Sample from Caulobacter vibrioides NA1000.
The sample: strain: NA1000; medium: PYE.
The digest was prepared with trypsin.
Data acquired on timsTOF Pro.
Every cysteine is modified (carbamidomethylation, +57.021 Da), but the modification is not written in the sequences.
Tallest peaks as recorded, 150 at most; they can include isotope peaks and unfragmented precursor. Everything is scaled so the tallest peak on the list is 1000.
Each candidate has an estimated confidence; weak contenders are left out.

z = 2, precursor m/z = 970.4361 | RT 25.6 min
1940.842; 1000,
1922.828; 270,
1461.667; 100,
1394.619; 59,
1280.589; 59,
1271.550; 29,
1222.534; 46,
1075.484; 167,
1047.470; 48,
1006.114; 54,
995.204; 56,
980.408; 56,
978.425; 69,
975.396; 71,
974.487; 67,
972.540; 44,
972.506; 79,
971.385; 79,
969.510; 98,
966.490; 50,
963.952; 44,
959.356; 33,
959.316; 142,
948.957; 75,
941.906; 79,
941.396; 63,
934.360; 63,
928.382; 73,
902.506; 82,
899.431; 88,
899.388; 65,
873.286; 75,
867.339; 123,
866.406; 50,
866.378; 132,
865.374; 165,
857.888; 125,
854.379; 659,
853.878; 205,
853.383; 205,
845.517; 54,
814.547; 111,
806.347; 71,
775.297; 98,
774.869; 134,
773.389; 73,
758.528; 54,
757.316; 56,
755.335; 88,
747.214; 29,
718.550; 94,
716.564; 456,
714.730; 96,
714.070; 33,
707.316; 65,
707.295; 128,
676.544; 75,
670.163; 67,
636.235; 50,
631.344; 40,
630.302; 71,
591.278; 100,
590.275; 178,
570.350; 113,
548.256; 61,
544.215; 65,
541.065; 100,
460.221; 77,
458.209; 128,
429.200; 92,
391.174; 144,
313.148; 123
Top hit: YAPQSNGFPTATDPCSAR
Certainty: probable
Modified residues: only the fixed ones
Elemental formula: C82H122N24O29S
Precursor error: +2.4 ppm
Matched intensity: 17%
Cleavages seen: 7 of 17
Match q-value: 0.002
Specificity: one end was not made by the enzyme
Stretches of unproven order: Y1-A2, P3-Q4, S5-G7, T10-A11, T12-D13, P14-R18
Peak identities:
460.221	b4
590.275	y5
591.278	y5 isotope
806.347	y7
853.383	y16 2+
853.878	y16 2+ isotope
865.374	b8
866.378	b8 isotope
978.425	y9
1075.484	y10
1222.534	y11